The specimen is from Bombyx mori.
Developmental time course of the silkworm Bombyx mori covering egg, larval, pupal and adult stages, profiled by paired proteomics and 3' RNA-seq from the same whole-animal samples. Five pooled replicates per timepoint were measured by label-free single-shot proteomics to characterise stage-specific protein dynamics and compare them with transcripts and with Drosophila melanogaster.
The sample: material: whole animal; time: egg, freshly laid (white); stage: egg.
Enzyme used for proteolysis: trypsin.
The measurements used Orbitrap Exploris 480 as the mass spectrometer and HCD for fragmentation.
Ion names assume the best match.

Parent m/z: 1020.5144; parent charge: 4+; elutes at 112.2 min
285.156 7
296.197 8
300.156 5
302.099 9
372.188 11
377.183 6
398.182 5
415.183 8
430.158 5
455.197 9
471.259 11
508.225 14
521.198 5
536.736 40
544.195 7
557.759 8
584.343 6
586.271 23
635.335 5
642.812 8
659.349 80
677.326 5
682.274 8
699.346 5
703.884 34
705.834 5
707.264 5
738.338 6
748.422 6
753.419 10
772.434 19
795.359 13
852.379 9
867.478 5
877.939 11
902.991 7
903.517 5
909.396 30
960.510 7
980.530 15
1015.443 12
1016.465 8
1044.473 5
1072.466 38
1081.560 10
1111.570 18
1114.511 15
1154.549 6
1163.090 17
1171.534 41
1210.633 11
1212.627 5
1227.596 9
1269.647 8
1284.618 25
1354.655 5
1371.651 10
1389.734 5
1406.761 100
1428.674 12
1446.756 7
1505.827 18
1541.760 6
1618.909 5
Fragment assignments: y7 659.35, y8 772.43, y10 980.53, y11 1111.57, y12 1210.63, y14 1406.76, y14++ 703.88, y15 1505.83, y15++ 753.42, y16 1618.91, y17++ 867.48, y18++ 902.99, y19++ 960.51, y21++ 1081.56, y22++ 1163.09, y23++ 1212.63, y24++ 1269.65, b5 682.27, b6 795.36, b6++ 398.18, b7 909.40, b8 1072.47, b8++ 536.74, b9 1171.53, b9++ 586.27, b10 1284.62, b10++ 642.81, b11 1371.65, b12 1428.67, b13 1541.76, b15++ 877.94, y14-NH3 1389.73, b11-H2O++ 677.33, b12-H2O++ 705.83, a8 1044.47, internal GIN 285.16, internal VPV 296.20, internal ADI 300.16, internal DAD 302.10, internal SGIN 372.19, internal NYV 377.18, internal DADI 415.18, internal QDAD 430.16, internal YNQD 521.20, internal PVVMAH 635.34
First choice: H[+57.0215]VC[+57.0215]NNLNYVISGINVYNQDADIVPVVMAHLPAGTSAR
Match probability: 0.70
Alternatives: nothing close
Neutral mass: 4078.028 Da